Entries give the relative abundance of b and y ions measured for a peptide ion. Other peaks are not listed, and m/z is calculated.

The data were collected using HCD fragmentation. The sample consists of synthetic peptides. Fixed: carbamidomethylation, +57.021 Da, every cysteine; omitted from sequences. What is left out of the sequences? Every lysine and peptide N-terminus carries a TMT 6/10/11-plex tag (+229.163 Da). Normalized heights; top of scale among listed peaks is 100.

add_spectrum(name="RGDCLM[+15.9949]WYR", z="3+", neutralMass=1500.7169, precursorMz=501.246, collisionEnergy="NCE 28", mzs=[175.1190, 193.6393, 222.1500, 279.6635, 336.1521, 338.1823, 359.6788, 392.6942, 416.2209, 489.7386, 524.2616, 558.3197, 582.7782, 664.3099, 671.2970, 784.3810, 944.4117], intensities=[19, 2, 1, 100, 2, 6, 10, 2, 6, 21, 25, 3, 12, 8, 6, 2, 8], ion=["y1", "b1 2+", "b2 2+", "b3 2+", "y4 2+", "y2", "b4 2+", "y5 2+", "b5 2+", "b6 2+", "y3", "b3", "b7 2+", "b8 2+", "y4", "y5", "y6"])

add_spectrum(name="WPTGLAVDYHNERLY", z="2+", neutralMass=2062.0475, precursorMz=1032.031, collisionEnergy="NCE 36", mzs=[182.0812, 416.2495, 451.2664, 580.3090, 614.3500, 671.3714, 694.3519, 784.4555, 806.9015, 831.4108, 855.4926, 954.5610, 994.4741, 1069.5880, 1109.5011, 1279.6066, 1647.8125], intensities=[3, 100, 20, 8, 5, 9, 10, 10, 4, 17, 9, 3, 77, 16, 6, 5, 5], ion=["y1", "b1", "y3", "y4", "b3", "b4", "y5", "b5", "b12 2+", "y6", "b6", "b7", "y7", "b8", "y8", "y10", "y14"])

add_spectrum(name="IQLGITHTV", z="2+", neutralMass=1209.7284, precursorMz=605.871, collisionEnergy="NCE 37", mzs=[110.0706, 219.1339, 343.2543, 356.1928, 457.2405, 471.3128, 496.8082, 547.3320, 584.3969, 641.4184, 754.5024, 855.5501], intensities=[100, 9, 13, 11, 3, 19, 10, 15, 11, 40, 30, 37], ion=["imm(H)", "y2", "b1", "y3", "y4", "b2", "b7 2+", "b8 2+", "b3", "b4", "b5", "b6"])

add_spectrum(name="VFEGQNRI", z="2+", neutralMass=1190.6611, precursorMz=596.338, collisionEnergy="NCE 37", mzs=[132.1019, 288.2030, 329.2386, 402.2459, 476.3070, 530.3045, 530.7905, 587.3260, 605.3496, 662.3711, 716.3686, 790.4297, 863.4370, 904.4726], intensities=[3, 8, 88, 5, 55, 7, 47, 100, 89, 41, 22, 44, 94, 27], ion=["y1", "y2", "b1", "y3", "b2", "y4", "b7 2+", "y5", "b3", "b4", "y6", "b5", "y7", "b6"])

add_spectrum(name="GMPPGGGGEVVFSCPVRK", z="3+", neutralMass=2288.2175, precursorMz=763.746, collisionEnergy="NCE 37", mzs=[287.1917, 376.2757, 418.2321, 444.7680, 488.2840, 515.2849, 561.8182, 611.3524, 660.8866, 669.3591, 726.3806, 728.4980, 782.4294, 783.4021, 810.9401, 839.4508, 840.4235, 887.9772, 936.5036, 969.4661, 975.5607, 1068.5345, 1122.6292, 1167.6029, 1221.6975], intensities=[50, 32, 100, 4, 4, 11, 4, 11, 14, 7, 7, 7, 4, 4, 7, 21, 14, 61, 86, 21, 11, 29, 14, 4, 4], ion=["b1", "y1", "b2", "y5 2+", "y6 2+", "b3", "y7 2+", "y8 2+", "y9 2+", "b5", "b6", "y4", "y12 2+", "b7", "y13 2+", "y14 2+", "b8", "y15 2+", "y16 2+", "b9", "y6", "b10", "y7", "b11", "y8"])

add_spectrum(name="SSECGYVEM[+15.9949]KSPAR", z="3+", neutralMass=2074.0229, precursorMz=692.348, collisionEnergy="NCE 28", mzs=[175.1190, 317.2022, 343.2088, 394.2530, 404.2343, 430.2408, 467.7707, 532.2920, 533.2769, 581.8262, 663.3579, 750.3290, 771.8839, 823.4019, 866.9180, 913.3923, 950.9629, 1012.4607, 1141.5033], intensities=[63, 25, 35, 19, 9, 20, 100, 14, 38, 14, 13, 35, 46, 32, 39, 34, 31, 16, 23], ion=["y1", "b1", "y3", "y5 2+", "b2", "y4", "y6 2+", "y7 2+", "b3", "y8 2+", "y9 2+", "b5", "y11 2+", "b10 2+", "b11 2+", "b6", "b13 2+", "b7", "b8"])

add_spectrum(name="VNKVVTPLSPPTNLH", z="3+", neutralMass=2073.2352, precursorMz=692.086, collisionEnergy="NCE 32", mzs=[156.0768, 269.1608, 329.2386, 339.6821, 383.2037, 400.7733, 443.2816, 450.3076, 484.2514, 499.8418, 550.3656, 581.3042, 598.8920, 655.4340, 678.3569, 698.9500, 747.4764, 765.3890, 800.5394, 846.5267, 899.6078, 903.5481, 960.0901, 975.5258, 998.6763, 1076.5735, 1099.7240, 1309.8608, 1396.8928], intensities=[100, 17, 4, 1, 8, 6, 1, 18, 1, 36, 60, 5, 1, 32, 27, 81, 3, 4, 1, 5, 3, 11, 10, 4, 5, 2, 9, 3, 11], ion=["y1", "y2", "b1", "y6 2+", "y3", "b3 2+", "b2", "b4 2+", "y4", "b5 2+", "b6 2+", "y5", "b7 2+", "b8 2+", "y6", "b9 2+", "b10 2+", "y7", "b3", "b12 2+", "b4", "b13 2+", "b14 2+", "y9", "b5", "y10", "b6", "b8", "b9"])

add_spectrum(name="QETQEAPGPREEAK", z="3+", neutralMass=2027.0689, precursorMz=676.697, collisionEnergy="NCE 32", mzs=[358.2288, 447.3128, 487.2714, 556.8167, 592.3353, 662.3464, 705.3980, 716.3776, 720.8859, 771.4097, 791.3890, 835.9310, 845.4202, 916.4573], intensities=[10, 10, 10, 15, 100, 15, 5, 10, 5, 20, 10, 25, 45, 25], ion=["b1", "y2", "b2", "y8 2+", "y9 2+", "b10 2+", "y4", "b4", "y11 2+", "y12 2+", "b12 2+", "y13 2+", "b5", "b6"])

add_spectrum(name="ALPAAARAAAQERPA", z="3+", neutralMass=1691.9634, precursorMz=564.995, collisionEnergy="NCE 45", mzs=[187.1077, 301.2073, 343.2088, 414.2914, 440.7820, 472.2514, 476.3005, 511.3441, 511.8191, 520.7834, 547.3376, 556.3020, 582.3813, 591.8206, 600.3100, 611.3669, 640.3469, 653.4184, 671.3471, 675.8882, 696.8890, 742.3842, 813.4213], intensities=[67, 64, 20, 100, 12, 6, 2, 7, 9, 3, 16, 6, 55, 2, 10, 15, 16, 29, 20, 15, 5, 26, 26], ion=["y2", "b1", "y3", "b2", "b7 2+", "y4", "b8 2+", "b3", "b9 2+", "y10 2+", "b10 2+", "y11 2+", "b4", "y12 2+", "y5", "b11 2+", "y13 2+", "b5", "y6", "b12 2+", "y14 2+", "y7", "y8"])

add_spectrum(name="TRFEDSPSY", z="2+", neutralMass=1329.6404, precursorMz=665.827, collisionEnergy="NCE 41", mzs=[182.0812, 269.1132, 331.2179, 366.1660, 382.2186, 439.7321, 453.1980, 483.2481, 487.3190, 531.7745, 575.2905, 634.3874, 763.4300, 878.4570, 965.4890], intensities=[10, 15, 7, 12, 26, 100, 2, 9, 7, 6, 3, 2, 9, 46, 7], ion=["y1", "y2", "b1", "y3", "b4 2+", "b5 2+", "y4", "b6 2+", "b2", "b7 2+", "b8 2+", "b3", "b4", "b5", "b6"])

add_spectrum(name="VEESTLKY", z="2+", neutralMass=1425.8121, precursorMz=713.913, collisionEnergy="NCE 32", mzs=[329.2386, 458.2812, 539.3391, 587.3238, 623.3764, 652.4232, 674.3558, 753.4708, 775.4035, 840.5028, 888.4876, 969.5454, 1098.5880], intensities=[38, 32, 32, 36, 100, 18, 19, 15, 26, 40, 31, 33, 72], ion=["b1", "b2", "y2", "b3", "b7 2+", "y3", "b4", "y4", "b5", "y5", "b6", "y6", "y7"])

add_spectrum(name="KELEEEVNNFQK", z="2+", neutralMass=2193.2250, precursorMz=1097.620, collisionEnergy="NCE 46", mzs=[376.2757, 504.3343, 587.4281, 608.8449, 651.4027, 658.3791, 716.4707, 765.4457, 829.5547, 879.4886, 958.5974, 978.5570, 1087.6399, 1216.6825, 1429.7938], intensities=[91, 31, 99, 42, 25, 8, 100, 11, 40, 10, 63, 7, 42, 41, 7], ion=["y1", "y2", "b1", "b6 2+", "y3", "b7 2+", "b2", "y4", "b3", "y5", "b4", "y6", "b5", "b6", "b8"])

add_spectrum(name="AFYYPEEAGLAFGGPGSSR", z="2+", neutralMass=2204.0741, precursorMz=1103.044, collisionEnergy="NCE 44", mzs=[175.1190, 262.1510, 301.2073, 406.2045, 448.2757, 503.2572, 560.2787, 611.3391, 617.3002, 764.3686, 774.4024, 835.4057, 948.4897, 1000.4977, 1005.5112, 1076.5483, 1129.5403, 1205.5909, 1257.5989, 1334.6335, 1431.6863], intensities=[19, 4, 100, 2, 89, 8, 7, 42, 7, 6, 19, 6, 2, 4, 4, 10, 4, 6, 3, 2, 10], ion=["y1", "y2", "b1", "y4", "b2", "y5", "y6", "b3", "y7", "y8", "b4", "y9", "y10", "b6", "y11", "y12", "b7", "y13", "b9", "y14", "y15"])

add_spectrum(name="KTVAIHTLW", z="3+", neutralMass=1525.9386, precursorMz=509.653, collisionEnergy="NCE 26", mzs=[205.0972, 318.1812, 394.2757, 419.2289, 429.7943, 486.3363, 554.8658, 556.2878, 605.3896, 661.9316, 858.5813, 971.6653], intensities=[29, 29, 2, 2, 19, 90, 100, 2, 79, 17, 4, 13], ion=["y1", "y2", "b3 2+", "y3", "b4 2+", "b5 2+", "b6 2+", "y4", "b7 2+", "b8 2+", "b4", "b5"])